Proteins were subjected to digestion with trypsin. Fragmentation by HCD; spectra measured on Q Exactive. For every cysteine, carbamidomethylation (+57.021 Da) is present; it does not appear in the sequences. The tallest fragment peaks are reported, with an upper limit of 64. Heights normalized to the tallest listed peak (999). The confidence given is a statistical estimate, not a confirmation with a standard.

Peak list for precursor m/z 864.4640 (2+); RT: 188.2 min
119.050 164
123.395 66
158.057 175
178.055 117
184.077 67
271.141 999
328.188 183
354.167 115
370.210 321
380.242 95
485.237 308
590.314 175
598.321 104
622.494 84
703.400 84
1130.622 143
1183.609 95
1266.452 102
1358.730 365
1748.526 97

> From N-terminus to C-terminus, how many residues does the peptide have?
It contains 15 residues.

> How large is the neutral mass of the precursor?
1726.913 Da, found by subtracting 1.00728 from the m/z and multiplying the difference by 2.

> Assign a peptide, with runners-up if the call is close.
[Carbamyl]-NLVDLVNDVISNLEK - probable

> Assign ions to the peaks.
158.057 -> b1, 271.141 -> b2, 328.188 -> int. LVD, 370.210 -> b3, 485.237 -> b4, 590.314 -> y5, 598.321 -> b5, 703.400 -> y6, 1358.730 -> y12

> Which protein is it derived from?
Calponin-homology (CH) domain-containing protein (NEMVEDRAFT_v1g211305, A7SF38), residues 289 to 303.

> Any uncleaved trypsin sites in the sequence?
Zero missed sites.